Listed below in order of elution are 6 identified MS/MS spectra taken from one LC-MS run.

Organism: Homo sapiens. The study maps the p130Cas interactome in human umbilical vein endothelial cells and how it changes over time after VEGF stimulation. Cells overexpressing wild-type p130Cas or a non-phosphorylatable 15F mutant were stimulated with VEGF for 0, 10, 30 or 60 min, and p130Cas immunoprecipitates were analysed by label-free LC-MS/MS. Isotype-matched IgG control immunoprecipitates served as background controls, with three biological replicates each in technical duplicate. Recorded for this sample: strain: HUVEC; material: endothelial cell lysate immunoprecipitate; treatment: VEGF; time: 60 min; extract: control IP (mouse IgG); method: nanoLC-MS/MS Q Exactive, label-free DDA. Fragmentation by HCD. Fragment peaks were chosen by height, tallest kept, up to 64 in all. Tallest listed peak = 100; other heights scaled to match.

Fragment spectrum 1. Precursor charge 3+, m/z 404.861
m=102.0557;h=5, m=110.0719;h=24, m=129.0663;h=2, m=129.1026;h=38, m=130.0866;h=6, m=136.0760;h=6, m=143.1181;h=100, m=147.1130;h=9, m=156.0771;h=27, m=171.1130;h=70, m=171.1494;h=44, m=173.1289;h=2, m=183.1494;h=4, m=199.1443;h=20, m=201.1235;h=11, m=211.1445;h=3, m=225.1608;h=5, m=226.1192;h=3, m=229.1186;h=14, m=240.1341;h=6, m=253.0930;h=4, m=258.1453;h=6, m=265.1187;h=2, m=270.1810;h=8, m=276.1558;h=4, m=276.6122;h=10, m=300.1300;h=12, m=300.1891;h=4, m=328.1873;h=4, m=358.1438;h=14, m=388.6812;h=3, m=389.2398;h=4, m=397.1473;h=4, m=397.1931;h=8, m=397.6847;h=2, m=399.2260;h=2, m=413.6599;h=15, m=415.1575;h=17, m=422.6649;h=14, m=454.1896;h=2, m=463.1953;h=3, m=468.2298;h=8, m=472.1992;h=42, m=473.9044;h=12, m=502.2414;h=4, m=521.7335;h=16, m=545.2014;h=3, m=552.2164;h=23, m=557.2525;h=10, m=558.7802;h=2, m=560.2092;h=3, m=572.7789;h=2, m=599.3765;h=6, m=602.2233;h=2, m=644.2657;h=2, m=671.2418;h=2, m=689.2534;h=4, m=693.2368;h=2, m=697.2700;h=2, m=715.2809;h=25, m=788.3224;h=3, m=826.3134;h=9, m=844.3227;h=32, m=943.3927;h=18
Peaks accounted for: 156.0771 y1; 300.1300 y3; 415.1575 y4; 552.2164 y5; 276.6122 y5^2; 715.2809 y6; 358.1438 y6^2; 844.3227 y7; 422.6649 y7^2; 943.3927 y8; 472.1992 y8^2; 521.7335 y9^2; 557.2525 y10^2; 171.1130 b2; 270.1810 b3; 397.1473 y4-H2O; 697.2700 y6-H2O; 826.3134 y7-H2O; 413.6599 y7-H2O^2; 463.1953 y8-H2O^2; 143.1181 a2; 171.1494 int. VV-CO; 199.1443 int. VV; 201.1235 int. VE-CO; 229.1186 int. VE; 253.0930 int. HD; 328.1873 int. VVE; 399.2260 int. AVVE; 545.2014 int. EYHD; 102.0557 immonium E; 110.0719 immonium H; 136.0760 immonium Y
Putative IDs:
1. VAVVEYHDGSH (almost certain)

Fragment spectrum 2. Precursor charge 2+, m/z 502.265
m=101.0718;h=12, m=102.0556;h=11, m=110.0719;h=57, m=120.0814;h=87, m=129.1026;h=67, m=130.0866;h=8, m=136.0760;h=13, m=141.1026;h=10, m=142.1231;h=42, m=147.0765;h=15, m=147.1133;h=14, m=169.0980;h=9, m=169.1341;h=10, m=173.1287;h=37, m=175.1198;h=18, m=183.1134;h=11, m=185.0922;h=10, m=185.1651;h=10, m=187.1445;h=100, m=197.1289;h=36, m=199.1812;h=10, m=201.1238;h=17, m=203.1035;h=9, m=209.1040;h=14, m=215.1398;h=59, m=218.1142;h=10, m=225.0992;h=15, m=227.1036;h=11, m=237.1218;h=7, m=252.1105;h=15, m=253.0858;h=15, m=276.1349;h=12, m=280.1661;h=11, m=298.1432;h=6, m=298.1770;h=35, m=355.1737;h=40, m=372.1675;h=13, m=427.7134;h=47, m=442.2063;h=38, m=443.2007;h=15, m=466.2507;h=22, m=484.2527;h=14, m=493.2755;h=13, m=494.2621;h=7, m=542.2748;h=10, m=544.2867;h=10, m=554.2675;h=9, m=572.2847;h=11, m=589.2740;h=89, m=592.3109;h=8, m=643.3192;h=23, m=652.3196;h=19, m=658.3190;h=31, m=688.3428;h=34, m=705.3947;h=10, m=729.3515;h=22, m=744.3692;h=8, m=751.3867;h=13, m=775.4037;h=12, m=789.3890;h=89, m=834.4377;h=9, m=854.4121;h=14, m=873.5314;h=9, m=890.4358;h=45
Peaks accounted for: 147.0765 y1; 218.1142 y2; 355.1737 y3; 442.2063 y4; 589.2740 y5; 688.3428 y6; 789.3890 y7; 890.4358 y8; 215.1398 b2; 197.1289 b2-H2O; 298.1770 b3-H2O; 187.1445 a2; 173.1287 int. TV-CO; 183.1134 int. TV-H2O; 185.0922 int. TT-H2O; 201.1238 int. TV; 203.1035 int. TT; 209.1040 int. HA; 225.0992 int. SH; 372.1675 int. FSH; 101.0718 immonium Q; 110.0719 immonium H; 120.0814 immonium F
Putative IDs:
1. ITTVFSHAQ (almost certain)

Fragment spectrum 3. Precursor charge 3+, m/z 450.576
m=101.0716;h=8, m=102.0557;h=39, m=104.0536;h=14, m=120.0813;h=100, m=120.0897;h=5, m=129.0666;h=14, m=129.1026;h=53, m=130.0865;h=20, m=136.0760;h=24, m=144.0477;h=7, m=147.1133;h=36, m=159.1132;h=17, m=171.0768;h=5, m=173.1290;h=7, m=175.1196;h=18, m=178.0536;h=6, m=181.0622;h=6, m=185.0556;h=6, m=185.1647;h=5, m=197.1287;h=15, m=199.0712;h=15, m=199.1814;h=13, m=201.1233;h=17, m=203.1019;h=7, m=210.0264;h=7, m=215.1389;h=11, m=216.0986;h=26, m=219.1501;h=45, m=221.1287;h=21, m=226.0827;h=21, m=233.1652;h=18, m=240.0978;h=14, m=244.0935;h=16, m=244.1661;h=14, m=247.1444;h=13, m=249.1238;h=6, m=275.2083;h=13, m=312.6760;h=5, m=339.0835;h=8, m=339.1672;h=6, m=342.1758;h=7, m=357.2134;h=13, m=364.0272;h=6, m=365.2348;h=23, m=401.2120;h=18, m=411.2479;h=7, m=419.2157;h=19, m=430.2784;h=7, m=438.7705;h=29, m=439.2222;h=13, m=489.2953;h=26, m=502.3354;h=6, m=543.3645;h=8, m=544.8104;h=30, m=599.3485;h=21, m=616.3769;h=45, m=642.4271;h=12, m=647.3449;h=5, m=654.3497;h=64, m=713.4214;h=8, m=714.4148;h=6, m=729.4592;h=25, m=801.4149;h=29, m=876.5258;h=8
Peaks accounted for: 147.1133 y1; 275.2083 y2; 502.3354 y4; 616.3769 y5; 729.4592 y6; 365.2348 y6^2; 876.5258 y7; 438.7705 y7^2; 489.2953 y8^2; 244.0935 b2; 129.1026 y1-H2O; 130.0865 y1-NH3; 599.3485 y5-NH3; 544.8104 y9-H2O^2; 226.0827 b2-H2O; 216.0986 a2; 342.1758 int. INN; 102.0557 immonium E; 120.0813 immonium F
Putative IDs:
1. NEETFINNLKK (almost certain)

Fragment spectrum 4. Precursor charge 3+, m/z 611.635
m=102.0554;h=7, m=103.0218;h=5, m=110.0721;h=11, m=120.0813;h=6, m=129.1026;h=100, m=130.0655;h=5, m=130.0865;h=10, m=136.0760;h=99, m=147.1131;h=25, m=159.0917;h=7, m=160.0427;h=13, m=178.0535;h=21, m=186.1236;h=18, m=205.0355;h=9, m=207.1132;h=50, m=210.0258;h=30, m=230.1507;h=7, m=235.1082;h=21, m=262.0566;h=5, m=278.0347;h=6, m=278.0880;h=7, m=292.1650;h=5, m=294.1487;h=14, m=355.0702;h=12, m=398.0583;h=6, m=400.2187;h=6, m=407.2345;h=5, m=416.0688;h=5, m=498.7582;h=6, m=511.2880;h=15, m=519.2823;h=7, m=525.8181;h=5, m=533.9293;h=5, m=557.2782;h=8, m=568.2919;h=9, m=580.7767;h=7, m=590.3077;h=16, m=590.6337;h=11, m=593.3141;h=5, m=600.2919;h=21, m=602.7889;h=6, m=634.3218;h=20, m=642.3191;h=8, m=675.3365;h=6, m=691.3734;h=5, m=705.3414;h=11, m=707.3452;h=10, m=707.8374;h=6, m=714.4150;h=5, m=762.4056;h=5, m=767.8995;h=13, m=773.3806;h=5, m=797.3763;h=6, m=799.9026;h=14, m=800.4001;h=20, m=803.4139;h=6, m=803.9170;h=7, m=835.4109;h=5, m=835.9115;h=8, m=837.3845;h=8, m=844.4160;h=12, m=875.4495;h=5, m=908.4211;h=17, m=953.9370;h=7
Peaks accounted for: 147.1131 y1; 294.1487 y2; 407.2345 y3; 593.3141 y4; 837.3845 y6; 908.4211 y7; 600.2919 y9^2; 707.3452 y11^2; 799.9026 y13^2; 835.4109 y14^2; 557.2782 y14^3; 235.1082 b2; 634.3218 b6; 797.3763 b7; 498.7582 b9^2; 129.1026 y1-H2O; 130.0865 y1-NH3; 230.1507 y2-CH4SO; 773.3806 y6-CH4SO; 844.4160 y7-CH4SO; 568.2919 y9-CH4SO^2; 767.8995 y13-CH4SO^2; 803.4139 y14-CH4SO^2; 207.1132 a2; 186.1236 int. GK; 292.1650 int. YK; 400.2187 int. GKVD; 102.0554 immonium E; 136.0760 immonium Y; 159.0917 immonium W; 800.4001 y13^2 M+1; 803.9170 y14-CH4SO^2 M+1; 835.9115 y14^2 M+1
Putative IDs:
1. YAGKVDYKADEWLM[Oxidation]K (almost certain)

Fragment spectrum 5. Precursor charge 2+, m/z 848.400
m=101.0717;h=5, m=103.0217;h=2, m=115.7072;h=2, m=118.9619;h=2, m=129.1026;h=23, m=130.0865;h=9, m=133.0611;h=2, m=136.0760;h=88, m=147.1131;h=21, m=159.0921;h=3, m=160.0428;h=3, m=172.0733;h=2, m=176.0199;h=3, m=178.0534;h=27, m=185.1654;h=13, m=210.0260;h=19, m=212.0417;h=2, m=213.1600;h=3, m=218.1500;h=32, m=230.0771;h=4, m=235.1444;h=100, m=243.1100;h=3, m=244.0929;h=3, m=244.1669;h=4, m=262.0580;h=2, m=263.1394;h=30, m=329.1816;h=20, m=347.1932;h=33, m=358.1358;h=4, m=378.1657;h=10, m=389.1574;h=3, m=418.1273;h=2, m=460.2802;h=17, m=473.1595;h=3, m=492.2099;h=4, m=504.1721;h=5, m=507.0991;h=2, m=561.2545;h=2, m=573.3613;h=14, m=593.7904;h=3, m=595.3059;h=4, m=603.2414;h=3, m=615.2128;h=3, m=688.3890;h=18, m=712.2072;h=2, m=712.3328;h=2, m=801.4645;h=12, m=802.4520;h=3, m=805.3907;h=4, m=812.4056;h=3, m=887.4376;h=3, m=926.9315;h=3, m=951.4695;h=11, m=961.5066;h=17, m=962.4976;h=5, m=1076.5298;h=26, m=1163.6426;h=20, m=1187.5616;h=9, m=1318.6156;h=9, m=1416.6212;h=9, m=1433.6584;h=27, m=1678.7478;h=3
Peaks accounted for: 147.1131 y1; 218.1500 y2; 347.1932 y3; 460.2802 y4; 573.3613 y5; 688.3890 y6; 961.5066 y8; 1076.5298 y9; 1433.6584 y12; 263.1394 b2; 378.1657 b3; 492.2099 b4; 129.1026 y1-H2O; 130.0865 y1-NH3; 329.1816 y3-H2O; 1187.5616 y10-NH3; 593.7904 y10-H2O^2; 1416.6212 y12-NH3; 603.2414 b5-NH3; 235.1444 a2; 230.0771 int. DN; 243.1100 int. NQ; 244.0929 int. QD; 358.1358 int. DNQ; 473.1595 int. DNQD; 101.0717 immonium Q; 136.0760 immonium Y
Putative IDs:
1. YVDNQDC[Carbamidomethyl]IDLIEAK (almost certain)

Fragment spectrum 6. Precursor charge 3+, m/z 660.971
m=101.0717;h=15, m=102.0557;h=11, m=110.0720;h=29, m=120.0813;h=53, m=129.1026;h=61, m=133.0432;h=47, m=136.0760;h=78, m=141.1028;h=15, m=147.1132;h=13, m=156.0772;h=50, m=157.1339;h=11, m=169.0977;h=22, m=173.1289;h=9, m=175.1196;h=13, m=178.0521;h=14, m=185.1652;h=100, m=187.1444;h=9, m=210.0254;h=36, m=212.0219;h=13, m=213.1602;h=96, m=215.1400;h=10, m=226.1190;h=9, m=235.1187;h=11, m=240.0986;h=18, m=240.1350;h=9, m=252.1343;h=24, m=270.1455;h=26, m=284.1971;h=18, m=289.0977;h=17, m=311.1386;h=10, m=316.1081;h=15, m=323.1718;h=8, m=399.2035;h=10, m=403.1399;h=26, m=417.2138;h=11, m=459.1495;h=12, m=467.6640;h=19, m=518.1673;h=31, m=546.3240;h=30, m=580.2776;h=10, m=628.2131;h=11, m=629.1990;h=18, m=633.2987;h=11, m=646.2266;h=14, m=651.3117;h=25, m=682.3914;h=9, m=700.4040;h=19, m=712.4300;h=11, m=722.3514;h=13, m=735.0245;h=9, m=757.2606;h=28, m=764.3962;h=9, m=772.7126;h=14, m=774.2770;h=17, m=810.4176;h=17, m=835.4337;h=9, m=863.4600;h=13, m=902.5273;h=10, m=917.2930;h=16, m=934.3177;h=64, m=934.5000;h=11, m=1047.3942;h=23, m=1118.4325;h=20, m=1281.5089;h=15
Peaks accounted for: 156.0772 y1; 316.1081 y2; 403.1399 y3; 518.1673 y4; 646.2266 y5; 774.2770 y6; 934.3177 y7; 467.6640 y7^2; 1047.3942 y8; 1118.4325 y9; 1281.5089 y10; 213.1602 b2; 284.1971 b3; 700.4040 b7; 863.4600 b8; 934.5000 b9; 628.2131 y5-H2O; 629.1990 y5-NH3; 757.2606 y6-NH3; 917.2930 y7-NH3; 459.1495 y7-NH3^2; 682.3914 b7-H2O; 185.1652 a2; 141.1028 int. AP-CO; 169.0977 int. AP; 240.1350 int. APA; 252.1343 int. PAT-H2O; 270.1455 int. PAT; 289.0977 int. C[Carbamidomethyl]Q; 311.1386 int. FY; 417.2138 int. PATF; 580.2776 int. PATFY; 651.3117 int. PATFYA; 101.0717 immonium Q; 110.0720 immonium H; 120.0813 immonium F; 133.0432 immonium C(cam); 136.0760 immonium Y
Putative IDs:
1. VLAPATFYAIC[Carbamidomethyl]QQDSC[Carbamidomethyl]H (almost certain)